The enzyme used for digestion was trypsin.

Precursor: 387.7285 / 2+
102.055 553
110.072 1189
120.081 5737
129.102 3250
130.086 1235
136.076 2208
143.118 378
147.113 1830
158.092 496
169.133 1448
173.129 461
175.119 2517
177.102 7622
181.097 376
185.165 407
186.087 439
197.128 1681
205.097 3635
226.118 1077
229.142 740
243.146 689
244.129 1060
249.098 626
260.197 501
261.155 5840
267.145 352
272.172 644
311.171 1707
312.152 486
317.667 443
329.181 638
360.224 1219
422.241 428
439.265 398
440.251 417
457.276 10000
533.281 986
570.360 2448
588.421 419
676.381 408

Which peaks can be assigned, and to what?
- 147.113: y1
- 261.155: y2
- 360.224: y3
- 457.276: y4
- 229.142: y4^2
- 570.360: y5
- 205.097: b2
- 129.102: y1-18
- 130.086: y1-17
- 243.146: y2-18
- 244.129: y2-17
- 439.265: y4-18
- 440.251: y4-17
- 177.102: a2
- 169.133: int. PV-28
- 197.128: int. PV
- 311.171: int. PVN
- 120.081: imm F

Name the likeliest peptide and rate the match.
GFIPVNK [99%]

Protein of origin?
Apoptosis-inducing factor 3 (Aifm3, Q3TY86), residues 447 to 453.